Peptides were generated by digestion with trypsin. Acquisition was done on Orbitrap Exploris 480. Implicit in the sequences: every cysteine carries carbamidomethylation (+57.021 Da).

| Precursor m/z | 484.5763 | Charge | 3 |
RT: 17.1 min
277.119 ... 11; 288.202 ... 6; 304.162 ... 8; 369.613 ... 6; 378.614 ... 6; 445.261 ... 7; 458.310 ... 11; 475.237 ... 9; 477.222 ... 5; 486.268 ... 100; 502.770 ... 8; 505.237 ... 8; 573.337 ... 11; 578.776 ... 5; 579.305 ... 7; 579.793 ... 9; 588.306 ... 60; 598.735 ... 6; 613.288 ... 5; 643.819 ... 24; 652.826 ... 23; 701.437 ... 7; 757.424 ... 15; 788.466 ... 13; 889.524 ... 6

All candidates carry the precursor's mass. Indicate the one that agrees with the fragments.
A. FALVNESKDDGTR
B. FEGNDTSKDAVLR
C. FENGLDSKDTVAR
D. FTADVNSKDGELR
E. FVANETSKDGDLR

B, FEGNDTSKDAVLR.

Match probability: 99%
Marked peaks:
277.119,b2
288.202,y2
445.261,y8(2+)
458.310,y4
502.770,y9(2+)
573.337,y5
579.305,y11-18(2+)
579.793,y11-17(2+)
588.306,y11(2+)
643.819,y12-18(2+)
652.826,y12(2+)
701.437,y6
788.466,y7